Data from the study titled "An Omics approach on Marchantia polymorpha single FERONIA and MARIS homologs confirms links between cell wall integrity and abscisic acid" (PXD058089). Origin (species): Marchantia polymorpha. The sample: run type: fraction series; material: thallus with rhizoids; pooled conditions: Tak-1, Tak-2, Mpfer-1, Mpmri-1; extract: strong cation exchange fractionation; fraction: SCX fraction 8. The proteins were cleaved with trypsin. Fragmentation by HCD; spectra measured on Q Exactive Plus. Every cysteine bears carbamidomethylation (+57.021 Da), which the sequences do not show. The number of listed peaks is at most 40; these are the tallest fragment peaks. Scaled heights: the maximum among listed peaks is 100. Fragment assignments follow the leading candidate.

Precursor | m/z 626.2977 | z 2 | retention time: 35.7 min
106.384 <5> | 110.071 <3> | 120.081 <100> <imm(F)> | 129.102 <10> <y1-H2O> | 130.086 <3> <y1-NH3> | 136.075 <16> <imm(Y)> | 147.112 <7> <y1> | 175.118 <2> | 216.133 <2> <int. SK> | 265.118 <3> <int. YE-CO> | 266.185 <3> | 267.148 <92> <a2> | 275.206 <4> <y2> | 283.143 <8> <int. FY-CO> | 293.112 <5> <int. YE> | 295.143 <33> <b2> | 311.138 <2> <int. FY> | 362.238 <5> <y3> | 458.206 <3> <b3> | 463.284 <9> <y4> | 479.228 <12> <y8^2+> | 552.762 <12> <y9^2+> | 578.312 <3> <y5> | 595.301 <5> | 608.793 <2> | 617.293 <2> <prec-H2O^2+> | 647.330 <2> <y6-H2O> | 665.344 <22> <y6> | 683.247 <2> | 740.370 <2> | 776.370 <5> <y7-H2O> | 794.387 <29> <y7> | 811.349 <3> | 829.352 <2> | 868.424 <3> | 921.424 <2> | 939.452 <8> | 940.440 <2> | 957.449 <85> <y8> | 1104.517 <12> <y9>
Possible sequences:
  FFYESDTSKK (99%)
PTMs: none; Formula: C58H82N12O19; Error: -0.9 ppm; Intensity explained: 92%; Cleavages seen: 9 of 9; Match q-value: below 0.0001; From protein: glycine--tRNA ligase (AXG93_4804s1110, A0A176VQ75); Location: 665-674; Order not shown by the fragments: none